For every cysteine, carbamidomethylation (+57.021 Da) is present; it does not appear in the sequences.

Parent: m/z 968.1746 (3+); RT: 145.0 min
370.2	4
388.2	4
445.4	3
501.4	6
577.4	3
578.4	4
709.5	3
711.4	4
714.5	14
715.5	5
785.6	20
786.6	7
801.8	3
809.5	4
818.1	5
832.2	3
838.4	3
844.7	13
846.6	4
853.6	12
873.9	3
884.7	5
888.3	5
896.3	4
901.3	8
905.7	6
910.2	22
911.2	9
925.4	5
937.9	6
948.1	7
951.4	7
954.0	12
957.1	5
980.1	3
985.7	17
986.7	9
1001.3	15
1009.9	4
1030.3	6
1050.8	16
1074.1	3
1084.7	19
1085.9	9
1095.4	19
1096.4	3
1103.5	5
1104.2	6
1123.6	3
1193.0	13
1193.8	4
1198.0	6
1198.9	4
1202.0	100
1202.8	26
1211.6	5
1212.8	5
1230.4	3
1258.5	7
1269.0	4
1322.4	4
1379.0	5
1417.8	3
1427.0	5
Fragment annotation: 445.4 = y4 | 714.5 = y7 | 785.6 = y8 | 884.7 = y9 | 985.7 = y10 | 1084.7 = y11 | 1198.0 = y12 | 1269.0 = y13 | 1427.0 = y15 | 846.6 = y17++ | 1030.3 = y20++ | 1103.5 = y21++ | 1202.0 = y23++ | 388.2 = b3 | 501.4 = b4 | 1211.6 = b10 | 818.1 = b14++ | 853.6 = b15++ | 910.2 = b16++ | 1095.4 = b20++ | 1123.6 = b21++ | 1322.4 = b25++ | 1379.0 = b26++ | 1193.0 = y23-H2O++ | 370.2 = b3-H2O | 1001.3 = b18-H2O++ | 1050.8 = b19-H2O++ | 715.5 = y7 13C | 786.6 = y8 13C | 986.7 = y10 13C | 1085.9 = y11 13C | 1198.9 = y12 13C | 1212.8 = b10 13C
Ranked matches:
* (carb)-ETNIPVFHDDQHGTAIVTVAGLVNALK - 85%
Modified residues: carbamylation on the N-terminus; Elemental formula: C128H204N36O41; Theoretical neutral mass: 2901.4985 Da; Cleavages seen: 17 of 26; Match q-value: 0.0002; Protein: Bifunctional malic/malolactic enzyme (ytsJ, O34962); Residues: 150-176; Taxon: Bacillus subtilis; Observed mass: 2901.502 Da; Order taken from the database: E1-N3, P5-V6, H8-D10, Q11-H12, G13-T14, L22-V23, N24-A25

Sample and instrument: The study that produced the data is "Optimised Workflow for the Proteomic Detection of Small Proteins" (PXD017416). Sample organism: Bacillus subtilis subsp. subtilis str. 168. The sample: strain: 168 trp+; material: cells; extract: Lys-C digest; method: LTQ Orbitrap Elite, CID. For these spectra the fragmentation method was CID. The fragment scans are low resolution (about ±0.5 m/z).